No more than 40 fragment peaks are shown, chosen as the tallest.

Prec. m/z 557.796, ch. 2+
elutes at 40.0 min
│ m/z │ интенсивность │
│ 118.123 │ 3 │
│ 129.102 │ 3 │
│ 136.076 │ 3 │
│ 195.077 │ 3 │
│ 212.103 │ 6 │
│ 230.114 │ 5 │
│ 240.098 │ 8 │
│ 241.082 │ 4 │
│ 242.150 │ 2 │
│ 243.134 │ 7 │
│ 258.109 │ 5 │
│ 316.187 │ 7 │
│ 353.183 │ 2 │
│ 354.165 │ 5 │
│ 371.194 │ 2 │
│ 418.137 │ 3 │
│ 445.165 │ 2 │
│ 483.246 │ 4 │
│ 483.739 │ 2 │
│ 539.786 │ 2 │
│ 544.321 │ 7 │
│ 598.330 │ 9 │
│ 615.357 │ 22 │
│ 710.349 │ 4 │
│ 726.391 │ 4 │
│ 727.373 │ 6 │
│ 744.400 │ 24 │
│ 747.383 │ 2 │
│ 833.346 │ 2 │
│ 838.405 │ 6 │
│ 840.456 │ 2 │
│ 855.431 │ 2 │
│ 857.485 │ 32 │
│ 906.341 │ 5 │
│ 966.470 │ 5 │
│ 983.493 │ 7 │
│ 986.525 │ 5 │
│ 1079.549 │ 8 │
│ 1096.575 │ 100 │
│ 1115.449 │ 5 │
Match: QELEARQQL [confident]
Calculated monoisotopic mass: 1113.5778 Da; Share of listed intensity explained: 54%; Backbone bonds with an ion: 8 of 8; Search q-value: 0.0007; Measured neutral mass: 1113.577 Da; Residues the ladder does not order: none
Peaks accounted for:
a2 230.114
b2-H2O 240.098
b2-NH3 241.082
y2-H2O 242.150
y2-NH3 243.134
b2 258.109
b3-H2O 353.183
b3-NH3 354.165
b3 371.194
b8-H2O²⁺ 483.246
b8-NH3²⁺ 483.739
y4 544.321
y5-NH3 598.330
y5 615.357
b6-NH3 710.349
y6-H2O 726.391
b6 727.373
y6 744.400
b7-NH3 838.405
y7-NH3 840.456
b7 855.431
y7 857.485
b8-NH3 966.470
b8 983.493
y8 986.525

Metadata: Organism(s): Homo sapiens. Recorded for this sample: material: primary tumor tissue (sigmoid colon); clinical group: colon adenocarcinoma; extract: HLA class I peptides (W6/32 immunoprecipitation). Digestion protocol: none (no protease). These spectra were measured on Orbitrap Ascend.